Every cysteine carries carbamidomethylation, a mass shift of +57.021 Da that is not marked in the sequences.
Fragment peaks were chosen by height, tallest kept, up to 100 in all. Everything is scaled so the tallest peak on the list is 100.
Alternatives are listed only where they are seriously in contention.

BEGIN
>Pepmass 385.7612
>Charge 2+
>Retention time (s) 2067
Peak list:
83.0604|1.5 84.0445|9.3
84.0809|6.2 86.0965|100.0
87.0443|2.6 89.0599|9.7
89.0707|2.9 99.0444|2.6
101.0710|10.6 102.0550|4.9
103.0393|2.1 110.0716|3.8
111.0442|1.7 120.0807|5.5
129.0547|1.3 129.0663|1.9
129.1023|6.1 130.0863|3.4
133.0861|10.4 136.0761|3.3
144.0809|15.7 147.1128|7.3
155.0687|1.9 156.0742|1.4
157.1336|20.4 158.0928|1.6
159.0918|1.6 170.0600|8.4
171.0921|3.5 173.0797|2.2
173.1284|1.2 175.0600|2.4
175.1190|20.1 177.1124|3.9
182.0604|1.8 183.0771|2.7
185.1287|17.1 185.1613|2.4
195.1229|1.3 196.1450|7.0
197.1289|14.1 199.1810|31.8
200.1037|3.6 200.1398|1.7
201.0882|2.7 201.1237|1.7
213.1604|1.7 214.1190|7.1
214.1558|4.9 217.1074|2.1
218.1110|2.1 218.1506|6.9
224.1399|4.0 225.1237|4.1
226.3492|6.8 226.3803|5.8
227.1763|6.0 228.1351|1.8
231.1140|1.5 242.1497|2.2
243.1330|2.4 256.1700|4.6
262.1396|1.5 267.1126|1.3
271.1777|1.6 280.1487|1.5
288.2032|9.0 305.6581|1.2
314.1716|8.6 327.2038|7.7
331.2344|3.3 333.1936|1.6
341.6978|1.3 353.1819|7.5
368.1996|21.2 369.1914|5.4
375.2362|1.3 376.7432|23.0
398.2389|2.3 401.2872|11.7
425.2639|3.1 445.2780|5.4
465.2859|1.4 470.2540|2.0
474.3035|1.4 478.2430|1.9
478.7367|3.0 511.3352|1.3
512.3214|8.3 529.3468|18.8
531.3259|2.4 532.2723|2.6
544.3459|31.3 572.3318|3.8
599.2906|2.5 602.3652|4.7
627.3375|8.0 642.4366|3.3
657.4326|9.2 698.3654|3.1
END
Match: LIVNIAK
P(correct): 0.99
Mods: none | Molecular formula: C36H67N9O9 | Explained intensity: 35% | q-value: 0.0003 | Species: Homo sapiens | Order not fixed by the main ion series: none
Assignments:
- imm(K-NH3), 84.0809
- imm(L/I), 86.0965
- y1-H2O, 129.1023
- y1-NH3, 130.0863
- y1, 147.1128
- a2, 199.1810
- y2-H2O, 200.1398
- y2-NH3, 201.1237
- y2, 218.1506
- b2, 227.1763
- internal-IVN, 327.2038
- y3, 331.2344
- internal-VNIA, 398.2389
- y4, 445.2780
- y5, 544.3459
- y6, 657.4326

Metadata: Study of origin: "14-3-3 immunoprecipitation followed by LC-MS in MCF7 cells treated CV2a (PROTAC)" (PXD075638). The biological source of the sample is Homo sapiens. Digestion: trypsin. Recorded with HCD fragmentation (instrument: Orbitrap Exploris 480).